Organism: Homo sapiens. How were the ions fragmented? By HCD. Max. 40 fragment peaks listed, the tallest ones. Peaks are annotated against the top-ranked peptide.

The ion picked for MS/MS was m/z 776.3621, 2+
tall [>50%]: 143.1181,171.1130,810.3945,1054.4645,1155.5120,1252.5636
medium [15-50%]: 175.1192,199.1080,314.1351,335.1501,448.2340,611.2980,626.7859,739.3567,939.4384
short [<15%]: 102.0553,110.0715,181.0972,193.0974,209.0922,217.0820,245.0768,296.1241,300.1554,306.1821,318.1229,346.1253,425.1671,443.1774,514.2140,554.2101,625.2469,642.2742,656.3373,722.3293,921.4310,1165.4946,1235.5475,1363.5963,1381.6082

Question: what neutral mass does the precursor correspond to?
The expression (m/z − 1.00728) × 2 evaluates to 1550.710 Da.

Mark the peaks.
mz,ion
175.1192,y1
335.1501,y2
448.2340,y3
611.2980,y4
739.3567,y5
810.3945,y6
939.4384,y7
1054.4645,y8
1155.5120,y9
1252.5636,y10
626.7859,y10(2+)
1381.6082,y11
171.1130,b2
300.1554,b3
318.1229,y2-NH3
722.3293,y5-NH3
1235.5475,y10-NH3
1363.5963,y11-H2O
143.1181,a2
181.0972,PT-H2O internal
199.1080,PT internal
217.0820,TD internal
245.0768,DQ(deam) internal
296.1241,PTD-H2O internal
314.1351,PTD internal
346.1253,TDQ(deam) internal
443.1774,EPTD internal
514.2140,PTDQ(deam)A internal
642.2742,PTDQ(deam)AQ internal
102.0553,immonium E

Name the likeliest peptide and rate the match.
AVEPTDQ(deam)AQYLC(cam)R
Confidence in the match: near certain

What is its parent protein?
Basement membrane-specific heparan sulfate proteoglycan core protein (HSPG2, P98160), residues 1922 to 1934.

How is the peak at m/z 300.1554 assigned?
You are looking at b3 at m/z 300.1554, which corresponds to the first 3 residues (AVE), charge 1+.

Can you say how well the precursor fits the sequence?
Computed m/z 776.3590, giving +4.0 ppm error.

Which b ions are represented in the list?
b2 and b3.